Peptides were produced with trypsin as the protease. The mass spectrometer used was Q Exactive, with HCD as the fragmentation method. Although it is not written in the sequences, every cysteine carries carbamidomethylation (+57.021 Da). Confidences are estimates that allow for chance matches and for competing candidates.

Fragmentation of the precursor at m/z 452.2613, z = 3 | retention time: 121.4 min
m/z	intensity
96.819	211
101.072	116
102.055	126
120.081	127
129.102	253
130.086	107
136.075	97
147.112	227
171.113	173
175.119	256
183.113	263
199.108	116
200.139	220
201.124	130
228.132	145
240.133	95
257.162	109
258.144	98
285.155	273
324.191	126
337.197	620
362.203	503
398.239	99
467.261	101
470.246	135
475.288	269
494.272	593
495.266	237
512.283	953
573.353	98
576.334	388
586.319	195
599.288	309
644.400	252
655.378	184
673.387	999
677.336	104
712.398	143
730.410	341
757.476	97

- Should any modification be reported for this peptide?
  No reportable modification.

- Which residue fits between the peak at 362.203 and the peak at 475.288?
  The peaks are 113.085 apart, matching leucine or isoleucine (L/I) with residue mass 113.084.

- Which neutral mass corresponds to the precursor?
  With 1.00728 as the proton mass, (m/z − 1.00728) × 3 = 1353.762 Da.

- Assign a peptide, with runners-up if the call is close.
  QVLGNLGPTISQK, 99%

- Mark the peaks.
  147.112 = y1, 362.203 = y3, 475.288 = y4, 576.334 = y5, 673.387 = y6, 337.197 = y6(2+), 730.410 = y7, 228.132 = b2, 398.239 = b4, 512.283 = b5, 129.102 = y1-H2O, 130.086 = y1-NH3, 257.162 = y2-H2O, 258.144 = y2-NH3, 655.378 = y6-H2O, 712.398 = y7-H2O, 324.191 = b3-NH3, 494.272 = b5-H2O, 101.072 = a1, 200.139 = a2, 171.113 = int. LG, 183.113 = int. IS-H2O, 199.108 = int. PT, 201.124 = int. IS, 285.155 = int. LGN